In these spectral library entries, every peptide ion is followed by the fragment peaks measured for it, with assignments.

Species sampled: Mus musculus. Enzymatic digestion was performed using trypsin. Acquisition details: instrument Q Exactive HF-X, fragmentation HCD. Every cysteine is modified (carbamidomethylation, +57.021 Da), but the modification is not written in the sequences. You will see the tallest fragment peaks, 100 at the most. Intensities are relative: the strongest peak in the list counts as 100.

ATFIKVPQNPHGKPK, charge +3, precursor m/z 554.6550
100.076; 13
101.071; 9 (imm. Q)
102.056; 27
110.071; 14 (imm. H)
120.081; 59 (imm. F)
127.086; 9
129.103; 100 (y1-18)
130.087; 22 (y1-17)
136.075; 8
145.097; 34 (a2)
147.113; 35 (y1)
157.134; 7
173.092; 30 (b2)
173.128; 10
175.118; 11
183.149; 8
185.129; 6
201.124; 20
215.971; 26
217.081; 7
221.129; 19
226.118; 8
226.154; 11 (y2-18)
229.117; 7
233.165; 14
242.184; 12
243.661; 8
244.166; 23 (y2)
249.123; 7
287.151; 21
302.150; 43 (b3-18)
303.911; 9
303.953; 7
304.177; 19
314.681; 7
320.160; 15 (b3)
323.188; 10
325.183; 6
332.201; 17 (y6(2+))
344.688; 8
345.190; 8
379.200; 9
422.719; 7
429.278; 12 (y4)
452.726; 15
484.239; 8
488.320; 11
491.288; 6 (b9-18(2+))
497.295; 17 (y13(3+))
497.623; 11
501.777; 62 (y9(2+))
503.706; 7
514.311; 12
525.300; 6
530.970; 9
531.314; 7
542.797; 6 (y10-17(2+))
542.943; 9
545.761; 6
548.599; 32
548.920; 24
549.280; 13
551.313; 31 (y10(2+))
589.305; 22
615.359; 32 (y11(2+))
628.360; 26
642.655; 6
648.325; 6
660.412; 13 (b6)
663.398; 24 (y6)
664.390; 9
671.906; 15 (y12(2+))
676.330; 8
678.306; 7
679.327; 8
679.831; 12
681.353; 9
688.373; 33
702.330; 9
729.398; 7
740.855; 28
745.440; 13 (y13(2+))
745.931; 10
749.357; 8
757.400; 21
757.869; 17
758.379; 49
758.869; 18
759.394; 18
760.387; 8
766.871; 9
767.378; 18
776.374; 37
817.417; 19
818.407; 11
844.423; 11
865.390; 6
904.449; 14
973.466; 11
1002.547; 30 (y9)
Confidence: 99%

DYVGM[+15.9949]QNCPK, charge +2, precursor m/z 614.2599
102.056; 18
107.272; 13
110.071; 42
112.103; 12
125.527; 12
129.102; 46 (y1-18)
136.076; 58 (imm. Y)
147.113; 15 (y1)
155.083; 13
171.077; 14
175.119; 27
217.148; 87
235.144; 20
244.165; 17 (y2)
251.103; 100 (a2)
267.109; 18
279.097; 73 (b2)
288.204; 20
293.599; 16
303.901; 11
303.935; 50
366.949; 12
404.198; 15 (y3)
479.278; 19
479.609; 31
557.772; 34
597.272; 15
604.807; 14
605.825; 12
606.324; 18
646.302; 20 (y5)
660.812; 14
708.360; 16
732.320; 20
733.363; 15
756.365; 14
786.357; 31 (y7-64)
793.334; 14 (y6)
850.364; 67 (y7)
850.521; 15
885.422; 18 (y8-64)
949.420; 17 (y8)
965.403; 17
1104.442; 15
1246.127; 14
Confidence: 99%